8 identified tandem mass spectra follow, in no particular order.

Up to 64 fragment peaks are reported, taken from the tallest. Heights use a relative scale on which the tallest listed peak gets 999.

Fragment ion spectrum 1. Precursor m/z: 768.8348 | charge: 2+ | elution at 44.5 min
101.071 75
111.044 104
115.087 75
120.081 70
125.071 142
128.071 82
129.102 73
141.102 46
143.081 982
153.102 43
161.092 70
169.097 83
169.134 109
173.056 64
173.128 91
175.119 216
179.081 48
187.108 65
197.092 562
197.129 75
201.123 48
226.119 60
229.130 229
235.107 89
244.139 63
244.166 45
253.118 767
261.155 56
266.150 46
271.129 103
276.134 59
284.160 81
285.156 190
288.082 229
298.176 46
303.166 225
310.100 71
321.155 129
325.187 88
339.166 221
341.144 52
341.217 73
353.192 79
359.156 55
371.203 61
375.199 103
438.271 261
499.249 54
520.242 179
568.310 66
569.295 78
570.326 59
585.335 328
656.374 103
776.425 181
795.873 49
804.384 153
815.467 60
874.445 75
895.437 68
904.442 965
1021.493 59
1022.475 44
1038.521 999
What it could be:
1) GDDVEM(ox)SMAPLNNK - 0.90
Labelled peaks: [(261.16, "y2"), (375.20, "y3"), (585.34, "y5"), (656.37, "y6"), (874.45, "y8"), (173.06, "b2"), (288.08, "b3"), (129.10, "y1-H2O"), (568.31, "y5-NH3")]

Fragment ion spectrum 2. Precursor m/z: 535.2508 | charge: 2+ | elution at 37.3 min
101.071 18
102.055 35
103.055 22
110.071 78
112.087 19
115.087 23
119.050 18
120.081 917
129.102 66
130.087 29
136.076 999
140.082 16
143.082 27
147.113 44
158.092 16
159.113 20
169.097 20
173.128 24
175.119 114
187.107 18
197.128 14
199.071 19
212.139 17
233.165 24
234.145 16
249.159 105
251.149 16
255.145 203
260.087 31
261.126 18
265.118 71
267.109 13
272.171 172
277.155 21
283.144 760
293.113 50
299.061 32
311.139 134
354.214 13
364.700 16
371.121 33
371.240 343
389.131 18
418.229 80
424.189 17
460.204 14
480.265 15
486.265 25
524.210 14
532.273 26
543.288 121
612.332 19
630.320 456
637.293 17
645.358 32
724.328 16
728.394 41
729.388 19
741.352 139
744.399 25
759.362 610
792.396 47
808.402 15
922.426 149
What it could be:
1) FYESGDVPR - 0.99
Labelled peaks: [(175.12, "y1"), (272.17, "y2"), (371.24, "y3"), (486.27, "y4"), (543.29, "y5"), (630.32, "y6"), (759.36, "y7"), (922.43, "y8"), (311.14, "b2"), (158.09, "y1-NH3"), (255.15, "y2-NH3"), (354.21, "y3-NH3"), (741.35, "y7-H2O"), (283.14, "a2"), (197.13, "internal-VP"), (260.09, "internal-SGD"), (265.12, "internal-YE-CO"), (293.11, "internal-YE"), (389.13, "internal-ESGD"), (102.06, "imm. E"), (112.09, "imm. R-NH3"), (120.08, "imm. F"), (136.08, "imm. Y")]

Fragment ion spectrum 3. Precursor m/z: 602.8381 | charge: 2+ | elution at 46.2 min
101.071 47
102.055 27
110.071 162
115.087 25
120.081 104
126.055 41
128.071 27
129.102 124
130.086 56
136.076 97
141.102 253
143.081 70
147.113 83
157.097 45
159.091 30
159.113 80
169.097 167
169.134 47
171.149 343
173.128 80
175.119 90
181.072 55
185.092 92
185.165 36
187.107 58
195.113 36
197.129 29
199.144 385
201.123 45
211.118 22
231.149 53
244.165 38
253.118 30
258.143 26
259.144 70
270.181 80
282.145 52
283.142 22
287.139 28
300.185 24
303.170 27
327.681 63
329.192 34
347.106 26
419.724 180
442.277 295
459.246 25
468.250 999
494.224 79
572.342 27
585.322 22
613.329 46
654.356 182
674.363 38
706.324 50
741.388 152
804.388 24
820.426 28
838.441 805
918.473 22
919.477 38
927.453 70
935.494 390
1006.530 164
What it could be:
1) VVAPPSPDLGPR - 0.99
Labelled peaks: [(175.12, "y1"), (329.19, "y3"), (442.28, "y4"), (654.36, "y6"), (327.68, "y6^2+"), (741.39, "y7"), (838.44, "y8"), (419.72, "y8^2+"), (935.49, "y9"), (468.25, "y9^2+"), (1006.53, "y10"), (199.14, "b2"), (270.18, "b3"), (820.43, "y8-H2O"), (918.47, "y9-NH3"), (459.25, "y9-H2O^2+"), (171.15, "a2"), (141.10, "internal-AP-CO"), (157.10, "internal-PS-CO"), (169.10, "internal-AP"), (185.09, "internal-PS"), (195.11, "internal-PP"), (282.15, "internal-PPS"), (494.22, "internal-PPSPD")]

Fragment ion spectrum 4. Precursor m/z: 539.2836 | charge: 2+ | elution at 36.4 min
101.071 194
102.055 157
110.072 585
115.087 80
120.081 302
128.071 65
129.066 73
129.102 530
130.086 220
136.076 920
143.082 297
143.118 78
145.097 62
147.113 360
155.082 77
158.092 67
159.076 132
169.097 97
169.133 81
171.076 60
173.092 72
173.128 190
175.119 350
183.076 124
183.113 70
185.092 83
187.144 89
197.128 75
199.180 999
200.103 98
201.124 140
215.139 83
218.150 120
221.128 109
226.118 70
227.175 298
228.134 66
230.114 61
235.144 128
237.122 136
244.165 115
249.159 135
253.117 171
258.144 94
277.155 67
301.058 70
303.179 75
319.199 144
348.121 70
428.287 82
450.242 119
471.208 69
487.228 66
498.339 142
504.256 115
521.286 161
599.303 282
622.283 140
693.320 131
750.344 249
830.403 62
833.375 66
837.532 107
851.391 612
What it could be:
1) LITGAGDMTAK - 0.99
Labelled peaks: [(147.11, "y1"), (218.15, "y2"), (319.20, "y3"), (450.24, "y4"), (622.28, "y6"), (693.32, "y7"), (750.34, "y8"), (851.39, "y9"), (227.18, "b2"), (129.10, "y1-H2O"), (130.09, "y1-NH3"), (201.12, "y2-NH3"), (833.38, "y9-H2O"), (199.18, "a2"), (230.11, "internal-TGA"), (348.12, "internal-DMT")]

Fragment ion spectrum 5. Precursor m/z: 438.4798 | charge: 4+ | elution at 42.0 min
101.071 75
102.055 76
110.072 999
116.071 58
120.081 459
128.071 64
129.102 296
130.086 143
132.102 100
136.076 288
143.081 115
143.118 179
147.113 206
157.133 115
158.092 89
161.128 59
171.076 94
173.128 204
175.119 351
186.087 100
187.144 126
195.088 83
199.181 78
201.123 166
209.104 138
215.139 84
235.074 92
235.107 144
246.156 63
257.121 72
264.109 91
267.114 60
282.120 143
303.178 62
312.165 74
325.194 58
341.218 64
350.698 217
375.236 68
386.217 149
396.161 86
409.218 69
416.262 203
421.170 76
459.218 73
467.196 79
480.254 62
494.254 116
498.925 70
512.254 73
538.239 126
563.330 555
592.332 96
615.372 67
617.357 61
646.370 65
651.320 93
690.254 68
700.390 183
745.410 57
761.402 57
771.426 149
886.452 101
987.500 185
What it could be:
1) LSGHNAAITDAHFLQR - 0.99
Labelled peaks: [(175.12, "y1"), (303.18, "y2"), (416.26, "y3"), (563.33, "y4"), (700.39, "y5"), (350.70, "y5^2+"), (771.43, "y6"), (386.22, "y6^2+"), (886.45, "y7"), (987.50, "y8"), (494.25, "y8^2+"), (201.12, "b2"), (651.32, "b7"), (158.09, "y1-NH3"), (173.13, "a2"), (143.08, "internal-AA"), (186.09, "internal-NA"), (187.14, "internal-IT-CO"), (195.09, "internal-GH"), (209.10, "internal-AH"), (215.14, "internal-IT"), (264.11, "internal-SGH-H2O"), (282.12, "internal-SGH"), (396.16, "internal-SGHN"), (101.07, "imm. Q"), (110.07, "imm. H"), (120.08, "imm. F")]

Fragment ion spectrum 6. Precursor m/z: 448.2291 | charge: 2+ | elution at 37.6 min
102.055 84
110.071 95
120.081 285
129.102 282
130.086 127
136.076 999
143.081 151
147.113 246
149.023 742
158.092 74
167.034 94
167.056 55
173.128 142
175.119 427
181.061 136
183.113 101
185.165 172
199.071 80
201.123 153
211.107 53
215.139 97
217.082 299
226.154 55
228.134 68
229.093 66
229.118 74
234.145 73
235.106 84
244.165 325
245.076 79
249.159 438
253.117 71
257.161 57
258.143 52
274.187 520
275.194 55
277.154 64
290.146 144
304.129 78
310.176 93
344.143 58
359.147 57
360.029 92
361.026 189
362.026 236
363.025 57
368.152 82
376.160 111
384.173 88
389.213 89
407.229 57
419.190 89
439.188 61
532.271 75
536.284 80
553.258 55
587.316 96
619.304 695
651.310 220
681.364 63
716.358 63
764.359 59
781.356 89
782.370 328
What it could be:
1) LYSIEDR - 0.99
Labelled peaks: [(175.12, "y1"), (290.15, "y2"), (419.19, "y3"), (532.27, "y4"), (619.30, "y5"), (782.37, "y6"), (277.15, "b2"), (158.09, "y1-NH3"), (764.36, "y6-H2O"), (249.16, "a2"), (102.06, "imm. E"), (136.08, "imm. Y")]

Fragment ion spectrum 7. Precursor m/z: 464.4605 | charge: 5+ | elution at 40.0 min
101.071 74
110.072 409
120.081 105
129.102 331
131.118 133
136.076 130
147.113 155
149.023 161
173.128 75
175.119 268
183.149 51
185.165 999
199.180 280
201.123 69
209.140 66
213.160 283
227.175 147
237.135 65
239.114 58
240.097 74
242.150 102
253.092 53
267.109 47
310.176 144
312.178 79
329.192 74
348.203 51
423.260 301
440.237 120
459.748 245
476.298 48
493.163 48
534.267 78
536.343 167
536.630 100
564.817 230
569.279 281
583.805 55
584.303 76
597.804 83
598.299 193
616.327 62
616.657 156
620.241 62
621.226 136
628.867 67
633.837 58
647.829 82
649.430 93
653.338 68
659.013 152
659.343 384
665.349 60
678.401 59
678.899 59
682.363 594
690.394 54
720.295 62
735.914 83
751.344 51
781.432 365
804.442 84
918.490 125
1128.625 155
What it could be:
1) IVIQQEHDVKPLHVIEQHR - 0.99
Labelled peaks: [(175.12, "y1"), (312.18, "y2"), (440.24, "y3"), (569.28, "y4"), (682.36, "y5"), (781.43, "y6"), (918.49, "y7"), (459.75, "y7^2+"), (1128.63, "y9"), (564.82, "y9^2+"), (628.87, "y10^2+"), (678.40, "y11^2+"), (735.91, "y12^2+"), (804.44, "y13^2+"), (536.63, "y13^3+"), (213.16, "b2"), (185.17, "a2"), (209.14, "internal-HV-CO"), (237.14, "internal-HV"), (239.11, "internal-EH-CO"), (242.15, "internal-IQ"), (253.09, "internal-HD"), (267.11, "internal-EH"), (348.20, "internal-PLH"), (476.30, "internal-KPLH"), (101.07, "imm. Q"), (110.07, "imm. H"), (678.90, "y11^2+ isotope")]

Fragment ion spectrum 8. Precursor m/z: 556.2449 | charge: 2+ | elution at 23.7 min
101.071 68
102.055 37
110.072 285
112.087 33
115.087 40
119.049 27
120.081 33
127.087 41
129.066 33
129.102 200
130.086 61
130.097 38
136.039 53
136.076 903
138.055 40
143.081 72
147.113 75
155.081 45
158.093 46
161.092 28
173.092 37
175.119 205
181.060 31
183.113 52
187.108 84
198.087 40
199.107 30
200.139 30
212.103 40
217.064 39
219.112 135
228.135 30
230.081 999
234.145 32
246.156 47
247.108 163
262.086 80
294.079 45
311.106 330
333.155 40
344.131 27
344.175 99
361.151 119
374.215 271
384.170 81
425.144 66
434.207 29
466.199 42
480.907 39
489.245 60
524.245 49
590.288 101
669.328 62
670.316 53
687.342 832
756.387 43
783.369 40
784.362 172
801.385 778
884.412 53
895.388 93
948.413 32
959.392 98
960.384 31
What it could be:
1) YM(ox)NPTDQAR - 0.99
Labelled peaks: [(175.12, "y1"), (246.16, "y2"), (374.22, "y3"), (489.25, "y4"), (590.29, "y5"), (687.34, "y6"), (344.18, "y6^2+"), (801.39, "y7"), (948.41, "y8"), (311.11, "b2"), (425.14, "b3"), (158.09, "y1-NH3"), (669.33, "y6-H2O"), (670.32, "y6-NH3"), (783.37, "y7-H2O"), (784.36, "y7-NH3"), (466.20, "y8-NH3^2+"), (247.11, "b2-CH4SO"), (361.15, "b3-CH4SO"), (524.25, "parent-CH4SO^2+"), (199.11, "internal-PT"), (212.10, "internal-NP"), (262.09, "internal-M(ox)N"), (101.07, "imm. Q"), (112.09, "imm. R-NH3"), (136.08, "imm. Y")]

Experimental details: Sample: Drosophila melanogaster. Protein digestion was performed with trypsin. Instrument: Q Exactive; fragmentation: HCD.